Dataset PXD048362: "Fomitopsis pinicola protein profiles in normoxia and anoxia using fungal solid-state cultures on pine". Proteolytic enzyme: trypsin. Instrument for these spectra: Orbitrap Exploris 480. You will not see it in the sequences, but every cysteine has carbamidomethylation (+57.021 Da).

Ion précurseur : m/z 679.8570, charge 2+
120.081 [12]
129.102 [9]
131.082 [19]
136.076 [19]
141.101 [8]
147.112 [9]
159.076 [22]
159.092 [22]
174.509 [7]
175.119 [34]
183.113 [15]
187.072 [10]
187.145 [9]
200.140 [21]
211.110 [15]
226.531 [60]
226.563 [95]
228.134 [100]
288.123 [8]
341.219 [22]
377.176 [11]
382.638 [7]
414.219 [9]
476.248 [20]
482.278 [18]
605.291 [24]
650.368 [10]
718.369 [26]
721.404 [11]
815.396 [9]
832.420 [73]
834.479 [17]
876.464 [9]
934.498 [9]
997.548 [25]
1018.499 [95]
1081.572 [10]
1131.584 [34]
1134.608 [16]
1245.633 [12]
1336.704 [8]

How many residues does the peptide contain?
11 residues.

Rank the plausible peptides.
INLWNLEVSDR, 0.99

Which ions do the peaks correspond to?
228.134 [b2] | 1018.499 [y8] | 832.420 [y7] | 175.119 [y1] | 1131.584 [y9] | 718.369 [y6] | 605.291 [y5] | 341.219 [b3] | 159.092 [Imm-W] | 200.140 [a2] | 476.248 [y4] | 211.110 [b2-17] | 1245.633 [y10] | 377.176 [y3] | 815.396 [y7-17]
Probably co-isolated: TGEAETITTHYLAALGAYR (3+), giving 159.076 [b2] | 650.368 [y6] | 721.404 [y7] | 997.548 [y9] | 1134.608 [y10] | 1336.704 [y12]